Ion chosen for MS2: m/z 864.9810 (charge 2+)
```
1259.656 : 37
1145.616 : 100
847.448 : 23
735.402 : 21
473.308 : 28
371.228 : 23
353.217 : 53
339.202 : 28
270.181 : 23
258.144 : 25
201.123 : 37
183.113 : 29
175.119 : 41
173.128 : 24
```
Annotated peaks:
| m/z | ion |
|---|---|
| 173.128 | internal VT-CO |
| 183.113 | internal VT-H2O |
| 201.123 | internal VT |
| 258.144 | internal GVT |
| 270.181 | b3 |
| 353.217 | b4-H2O |
| 371.228 | b4 |
| 473.308 | y4 |
| 735.402 | y6 |
| 1145.616 | y10 |
| 1259.656 | y11 |
Peptide matches: {"IGVTVNPEALFDVQVK": 0.45, "LGVTVNPEALFDVQVK": 0.45}
Precursor neutral mass: 1727.947 Da

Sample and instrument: Experimental condition: material: biological traces on historical clothing; extract: SDS-PAGE single band, trypsin digest. Digestion protease: trypsin. These spectra were measured on Orbitrap Astral.